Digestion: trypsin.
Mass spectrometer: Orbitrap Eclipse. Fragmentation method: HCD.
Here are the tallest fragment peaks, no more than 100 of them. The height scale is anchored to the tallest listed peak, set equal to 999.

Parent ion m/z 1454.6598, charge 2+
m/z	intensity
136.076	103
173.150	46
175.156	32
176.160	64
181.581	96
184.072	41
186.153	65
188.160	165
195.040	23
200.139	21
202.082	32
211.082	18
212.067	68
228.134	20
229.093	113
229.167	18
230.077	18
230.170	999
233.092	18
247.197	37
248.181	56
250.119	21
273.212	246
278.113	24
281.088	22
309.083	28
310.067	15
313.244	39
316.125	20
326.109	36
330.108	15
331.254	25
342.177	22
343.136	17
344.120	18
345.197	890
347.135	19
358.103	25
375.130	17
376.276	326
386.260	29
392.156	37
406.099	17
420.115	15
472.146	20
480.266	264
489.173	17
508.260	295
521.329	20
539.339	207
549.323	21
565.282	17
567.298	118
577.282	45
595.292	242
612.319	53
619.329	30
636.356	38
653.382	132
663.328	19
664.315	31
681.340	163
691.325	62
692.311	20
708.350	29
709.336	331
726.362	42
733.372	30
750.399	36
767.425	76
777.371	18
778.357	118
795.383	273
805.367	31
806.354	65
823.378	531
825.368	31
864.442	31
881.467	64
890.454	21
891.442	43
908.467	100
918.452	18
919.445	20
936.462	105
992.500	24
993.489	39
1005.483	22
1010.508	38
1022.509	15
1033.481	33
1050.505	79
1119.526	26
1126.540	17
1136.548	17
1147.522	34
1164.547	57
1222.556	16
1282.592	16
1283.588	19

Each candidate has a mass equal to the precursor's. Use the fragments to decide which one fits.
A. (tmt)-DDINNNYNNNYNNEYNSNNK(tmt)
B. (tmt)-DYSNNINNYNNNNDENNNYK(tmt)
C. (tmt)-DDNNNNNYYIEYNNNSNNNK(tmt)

(tmt)-DYSNNINNYNNNNDENNNYK(tmt), listed as B.

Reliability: 99%
Ion assignments:
immonium Y: 136.08
internal SN-H2O: 184.07
internal NI-CO: 200.14
internal SN: 202.08
internal NI: 228.13
internal NN: 229.09
internal ND: 230.08
intact tag: 230.17
internal NY-CO: 250.12
internal NY: 278.11
internal SNN: 316.13
internal NNI: 342.18
internal NNN: 343.14
internal NND: 344.12
b1: 345.20
y1: 376.28
internal NNY: 392.16
a2: 480.27
b2: 508.26
y2-H2O: 521.33
y2: 539.34
a3: 567.30
b3-H2O: 577.28
b3: 595.29
y3-NH3: 636.36
y3: 653.38
a4: 681.34
b4-H2O: 691.33
b4-NH3: 692.31
b4: 709.34
y4-NH3: 750.40
y4: 767.43
a5: 795.38
b5-H2O: 805.37
b5-NH3: 806.35
b5: 823.38
y5-NH3: 864.44
y5: 881.47
a6: 908.47
b6-H2O: 918.45
b6: 936.46
y6-H2O: 992.50
y6-NH3: 993.49
y6: 1010.51
a7: 1022.51
b7-NH3: 1033.48
b7: 1050.51
a8: 1136.55
b8-NH3: 1147.52
b8: 1164.55
y8-NH3: 1222.56